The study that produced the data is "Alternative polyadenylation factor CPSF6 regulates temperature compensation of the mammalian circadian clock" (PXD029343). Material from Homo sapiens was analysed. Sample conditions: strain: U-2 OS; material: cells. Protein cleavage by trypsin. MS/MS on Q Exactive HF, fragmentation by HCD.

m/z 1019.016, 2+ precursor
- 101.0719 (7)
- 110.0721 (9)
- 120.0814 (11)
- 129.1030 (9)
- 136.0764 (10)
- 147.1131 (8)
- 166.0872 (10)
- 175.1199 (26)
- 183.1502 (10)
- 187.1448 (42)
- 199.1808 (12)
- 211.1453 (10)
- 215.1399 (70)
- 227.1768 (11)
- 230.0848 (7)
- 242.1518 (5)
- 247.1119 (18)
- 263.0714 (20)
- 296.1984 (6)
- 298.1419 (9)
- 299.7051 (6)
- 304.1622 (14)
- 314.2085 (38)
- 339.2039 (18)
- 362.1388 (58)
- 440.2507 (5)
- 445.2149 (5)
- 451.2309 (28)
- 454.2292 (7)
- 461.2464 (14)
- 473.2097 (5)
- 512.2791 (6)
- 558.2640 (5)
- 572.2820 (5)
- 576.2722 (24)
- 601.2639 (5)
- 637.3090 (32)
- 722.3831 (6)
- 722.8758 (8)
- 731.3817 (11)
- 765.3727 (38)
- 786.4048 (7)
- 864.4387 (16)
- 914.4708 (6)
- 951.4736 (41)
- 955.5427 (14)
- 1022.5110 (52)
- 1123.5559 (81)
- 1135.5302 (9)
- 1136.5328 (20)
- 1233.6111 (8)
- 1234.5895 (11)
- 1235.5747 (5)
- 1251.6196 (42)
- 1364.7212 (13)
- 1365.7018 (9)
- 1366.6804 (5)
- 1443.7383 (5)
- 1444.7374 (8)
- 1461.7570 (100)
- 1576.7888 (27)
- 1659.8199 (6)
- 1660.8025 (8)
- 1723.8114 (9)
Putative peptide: TLVM(+15.99)DPLQTASVQWFER (very strong)
Chemical formula: C91H141N23O28S | Monoisotopic mass: 2036.0037 Da | Intensity explained: 83% | Protein: Adenylosuccinate lyase (ADSL, P30566) | Protein positions: 313-329 | Species: Homo sapiens | Observed mass: 2036.017 Da | Peptide ends: one end was not made by the enzyme | Order taken from the database: T1-L2, P6-L7
Interpreted peaks: 101.0719 imm Q | 120.0814 imm F | 175.1199 y1+ | 183.1502 int PL-CO | 187.1448 a2+ | 211.1453 int PL | 215.1399 b2+ | 242.1518 int LQ | 247.1119 int VM(+15.99) | 263.0714 int M(+15.99)D | 296.1984 b3-H2O+ | 304.1622 y2+ | 314.2085 b3+ | 339.2039 int PLQ | 362.1388 int VM(+15.99)D | 440.2507 int PLQT | 451.2309 y3+ | 454.2292 int DPLQ | 461.2464 b4+ | 473.2097 int M(+15.99)DPL | 558.2640 b5-H2O+ | 576.2722 b5+ | 637.3090 y4+ | 722.3831 y12-H2O++ | 722.8758 y12-NH3++ | 731.3817 y12++ | 765.3727 y5+ | 786.4048 b7+ | 864.4387 y6+ | 914.4708 b8+ | 951.4736 y7+ | 1022.5110 y8+ | 1123.5559 y9+ | 1233.6111 y10-H2O+ | 1234.5895 y10-NH3+ | 1251.6196 y10+ | 1443.7383 y12-H2O+ | 1444.7374 y12-NH3+ | 1461.7570 y12+ | 1576.7888 y13+ | 1659.8199 y14-CH4SO+ | 1723.8114 y14+